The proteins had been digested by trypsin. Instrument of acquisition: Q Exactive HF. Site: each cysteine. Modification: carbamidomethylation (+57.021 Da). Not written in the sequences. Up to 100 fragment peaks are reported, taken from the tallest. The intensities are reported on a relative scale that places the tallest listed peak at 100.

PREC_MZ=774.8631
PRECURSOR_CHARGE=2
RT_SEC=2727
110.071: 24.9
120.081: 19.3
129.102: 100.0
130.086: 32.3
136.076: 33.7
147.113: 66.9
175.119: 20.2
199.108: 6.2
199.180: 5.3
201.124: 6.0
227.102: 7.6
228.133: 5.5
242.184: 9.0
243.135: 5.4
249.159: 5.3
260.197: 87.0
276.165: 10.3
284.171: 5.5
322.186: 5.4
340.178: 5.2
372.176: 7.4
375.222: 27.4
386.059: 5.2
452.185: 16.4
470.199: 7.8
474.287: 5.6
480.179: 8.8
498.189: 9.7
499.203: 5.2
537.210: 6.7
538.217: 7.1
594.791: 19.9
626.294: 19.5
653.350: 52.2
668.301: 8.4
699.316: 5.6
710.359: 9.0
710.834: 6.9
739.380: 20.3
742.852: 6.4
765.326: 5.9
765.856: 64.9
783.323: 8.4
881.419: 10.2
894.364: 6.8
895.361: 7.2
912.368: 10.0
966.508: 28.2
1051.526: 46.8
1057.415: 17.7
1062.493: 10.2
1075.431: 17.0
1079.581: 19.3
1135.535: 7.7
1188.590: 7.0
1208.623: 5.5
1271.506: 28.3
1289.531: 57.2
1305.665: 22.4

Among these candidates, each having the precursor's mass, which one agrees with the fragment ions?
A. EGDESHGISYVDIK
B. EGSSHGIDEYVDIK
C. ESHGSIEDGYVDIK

Result: B, EGSSHGIDEYVDIK.

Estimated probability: 99%
Assigned peaks: 110.071 [imm H], 129.102 [y1-H2O], 130.086 [y1-NH3], 136.076 [imm Y], 147.113 [y1], 242.184 [y2-H2O], 260.197 [y2], 375.222 [y3], 470.199 [a5], 474.287 [y4], 480.179 [b5-H2O], 498.189 [b5], 537.210 [b6-H2O], 538.217 [b10^2], 594.791 [y10^2], 668.301 [b7], 765.326 [b8-H2O], 765.856 [precursor-H2O^2], 783.323 [b8], 881.419 [y7], 894.364 [b9-H2O], 895.361 [b9-H2O+i], 912.368 [b9], 1051.526 [y9], 1057.415 [b10-H2O], 1075.431 [b10], 1188.590 [y10], 1271.506 [b12-H2O], 1289.531 [b12]